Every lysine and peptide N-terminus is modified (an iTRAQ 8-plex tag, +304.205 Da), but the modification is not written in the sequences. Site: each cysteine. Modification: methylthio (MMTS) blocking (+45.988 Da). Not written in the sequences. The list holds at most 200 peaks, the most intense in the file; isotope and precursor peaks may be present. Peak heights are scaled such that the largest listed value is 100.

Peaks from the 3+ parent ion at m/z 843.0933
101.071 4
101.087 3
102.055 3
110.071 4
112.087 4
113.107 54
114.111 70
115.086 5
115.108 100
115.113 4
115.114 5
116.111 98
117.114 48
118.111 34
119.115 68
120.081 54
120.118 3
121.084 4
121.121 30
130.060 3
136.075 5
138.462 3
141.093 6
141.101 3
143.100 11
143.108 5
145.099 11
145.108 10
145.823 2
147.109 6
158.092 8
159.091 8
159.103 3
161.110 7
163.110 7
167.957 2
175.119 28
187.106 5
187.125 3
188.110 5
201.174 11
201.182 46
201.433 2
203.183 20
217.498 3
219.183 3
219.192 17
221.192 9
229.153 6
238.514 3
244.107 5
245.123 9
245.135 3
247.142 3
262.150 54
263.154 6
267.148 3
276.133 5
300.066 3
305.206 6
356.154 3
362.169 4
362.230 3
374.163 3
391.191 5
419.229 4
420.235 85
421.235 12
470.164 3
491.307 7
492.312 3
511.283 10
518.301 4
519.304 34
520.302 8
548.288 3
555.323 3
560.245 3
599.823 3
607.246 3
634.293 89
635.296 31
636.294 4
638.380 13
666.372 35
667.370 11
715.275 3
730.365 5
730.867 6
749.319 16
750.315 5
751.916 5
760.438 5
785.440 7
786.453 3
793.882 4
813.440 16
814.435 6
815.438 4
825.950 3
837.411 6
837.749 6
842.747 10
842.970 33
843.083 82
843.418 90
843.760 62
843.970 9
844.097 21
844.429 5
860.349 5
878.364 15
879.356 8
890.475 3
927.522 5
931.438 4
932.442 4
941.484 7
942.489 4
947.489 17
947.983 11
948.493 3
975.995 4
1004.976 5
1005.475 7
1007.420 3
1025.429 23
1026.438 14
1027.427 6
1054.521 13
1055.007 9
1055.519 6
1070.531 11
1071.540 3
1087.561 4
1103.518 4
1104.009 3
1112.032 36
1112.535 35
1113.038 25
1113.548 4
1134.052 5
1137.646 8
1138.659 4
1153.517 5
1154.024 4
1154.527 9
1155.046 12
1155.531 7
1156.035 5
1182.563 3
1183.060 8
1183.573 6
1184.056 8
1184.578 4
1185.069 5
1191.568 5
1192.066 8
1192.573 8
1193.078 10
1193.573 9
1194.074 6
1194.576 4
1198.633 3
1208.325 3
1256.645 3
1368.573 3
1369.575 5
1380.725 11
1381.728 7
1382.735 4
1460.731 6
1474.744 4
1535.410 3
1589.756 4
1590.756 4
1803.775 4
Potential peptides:
1. DVFFQEKFEDGWESR 0.99
Chemical formula: C102[13C]14H167N27[15N]2O34
Theoretical neutral mass: 2526.2641 Da
Matched intensity: 53%
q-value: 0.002
Neutral mass: 2526.258 Da
Termini: one end was not made by the enzyme
Explained peaks: 101.07 imm Q | 102.06 imm E | 112.09 imm R-NH3 | 113.11 reporter ion | 114.11 reporter ion | 115.11 reporter ion | 115.11 reporter ion | 115.11 reporter ion | 116.11 reporter ion | 117.11 reporter ion | 118.11 reporter ion | 119.12 reporter ion | 120.12 reporter ion | 121.12 reporter ion | 158.09 y1-NH3 | 159.09 imm W | 175.12 y1 | 244.11 int. GW | 245.12 y2-NH3 | 247.14 int. VF | 262.15 y2 | 263.15 y2 M+1 | 276.13 int. FQ | 374.16 y3-NH3 | 391.19 y3 | 420.24 b1 | 421.24 b1 M+1 | 491.31 a2 | 492.31 a2 M+1 | 519.30 b2 | 560.25 y4-NH3 | 634.29 y5 | 635.30 y5 M+1 | 636.29 y5 M+2 | 638.38 a3 | 666.37 b3 | 667.37 b3 M+1 | 749.32 y6 | 751.92 b7++ | 785.44 a4 | 793.88 y10++ | 813.44 b4 | 837.41 precursor-NH3+++ | 837.75 precursor-NH3+++ M+1 | 860.35 y7-H2O | 878.36 y7 | 931.44 y12++ | 941.48 b5 | 942.49 b5 M+1 | 947.49 b10++ | 947.98 b10++ M+1 | 948.49 b10++ M+2 | 976.00 b11++ | 1004.98 y13++ | 1005.48 y13++ M+1 | 1007.42 y8-H2O | 1025.43 y8 | 1026.44 y8 M+1 | 1054.52 y14++ | 1070.53 b6 | 1071.54 b6 M+1

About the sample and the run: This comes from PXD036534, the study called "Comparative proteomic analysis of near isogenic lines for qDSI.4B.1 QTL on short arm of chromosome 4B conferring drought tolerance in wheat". Species sampled: Triticum aestivum. The sample: strain: near-isogenic line pair qDSI.4B.1-8; material: flag leaf; time: 7 days after anthesis; fraction: 8. Cleaved with trypsin. Measurements were performed with Q Exactive HF as the instrument.